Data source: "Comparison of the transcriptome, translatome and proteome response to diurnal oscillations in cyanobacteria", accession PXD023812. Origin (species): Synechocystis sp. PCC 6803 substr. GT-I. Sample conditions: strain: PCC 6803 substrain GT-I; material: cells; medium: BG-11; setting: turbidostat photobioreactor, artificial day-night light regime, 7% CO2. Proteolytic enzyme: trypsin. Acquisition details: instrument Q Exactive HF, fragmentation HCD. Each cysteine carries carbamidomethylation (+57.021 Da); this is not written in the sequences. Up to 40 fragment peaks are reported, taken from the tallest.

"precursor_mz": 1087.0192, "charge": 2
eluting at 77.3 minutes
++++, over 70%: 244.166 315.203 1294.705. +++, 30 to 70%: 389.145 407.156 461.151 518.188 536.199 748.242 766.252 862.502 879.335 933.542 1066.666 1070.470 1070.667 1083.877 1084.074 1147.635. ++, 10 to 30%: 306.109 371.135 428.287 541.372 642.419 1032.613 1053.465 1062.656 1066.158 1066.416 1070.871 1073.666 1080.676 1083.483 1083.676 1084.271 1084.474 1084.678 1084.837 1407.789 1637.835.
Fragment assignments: 244.166 = y2 +PK | 315.203 = y3 +A | 428.287 = y4 +I | 541.372 = y5 +L | 642.419 = y6 +T | 862.502 = y8 +GY | 933.542 = y9 +A | 1032.613 = y10 +V | 1147.635 = y11 +D | 1294.705 = y12 +F | 1407.789 = y13 +I | 1637.835 = y15 +DD | 306.109 = b2 +[+27.9949]-NY | 407.156 = b3 +T | 536.199 = b4 +E | 766.252 = b6 +DD | 879.335 = b7 +I | 389.145 = b3-H2O | 518.188 = b4-H2O | 748.242 = b6-H2O | 461.151 = int(TEDD)
Top hit: [+27.9949]-NYTEDDIFDVAGYTLIAPK (confidence 90%)
PTMs: formylation on the N-terminus; Monoisotopic mass: 2172.0263 Da; Matched intensity: 70%; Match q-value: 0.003; Species: Synechocystis sp.; Measured neutral mass: 2172.024 Da